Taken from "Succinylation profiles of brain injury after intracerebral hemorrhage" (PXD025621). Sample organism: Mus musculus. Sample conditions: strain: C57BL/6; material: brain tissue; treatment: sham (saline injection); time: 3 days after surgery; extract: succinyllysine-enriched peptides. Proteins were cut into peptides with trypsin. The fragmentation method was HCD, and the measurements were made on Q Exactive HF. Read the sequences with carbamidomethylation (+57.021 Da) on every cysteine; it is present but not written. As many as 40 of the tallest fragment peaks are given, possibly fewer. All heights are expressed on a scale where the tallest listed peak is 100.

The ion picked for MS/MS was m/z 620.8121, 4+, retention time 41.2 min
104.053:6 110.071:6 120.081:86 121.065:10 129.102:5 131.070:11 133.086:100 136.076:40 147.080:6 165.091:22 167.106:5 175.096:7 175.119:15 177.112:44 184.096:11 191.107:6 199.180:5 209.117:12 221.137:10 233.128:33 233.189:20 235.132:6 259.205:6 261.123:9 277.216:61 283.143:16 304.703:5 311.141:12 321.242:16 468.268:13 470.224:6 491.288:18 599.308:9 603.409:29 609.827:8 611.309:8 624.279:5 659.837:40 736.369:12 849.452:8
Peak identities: y1 +R (175.12), y4 +GHV (468.27), y5 +M (599.31), y6 +H (736.37), y7 +L (849.45), y10(2+) +SGK[+100.0160] (611.31), y11(2+) +P (659.84), b2 +FY (311.14), a2 (283.14), internal PSGK[+100.0160] (470.22), M immonium (104.05), H immonium (110.07), F immonium (120.08), Y immonium (136.08)
Best match: FYLLSMFPYPSGK[+100.0160]LHMGHVR [0.90]
PTMs: succinylation on K13; Chemical formula: C117H170N28O28S2; Monoisotopic mass: 2479.2181 Da; From protein: Probable leucine--tRNA ligase, mitochondrial (Lars2, Q8VDC0); Protein positions: 83-102; Taxon: Mus musculus; Measured neutral mass: 2479.219 Da; Residues the ladder does not order: F1-Y2, L3-Y9, S11-K13, G17-V19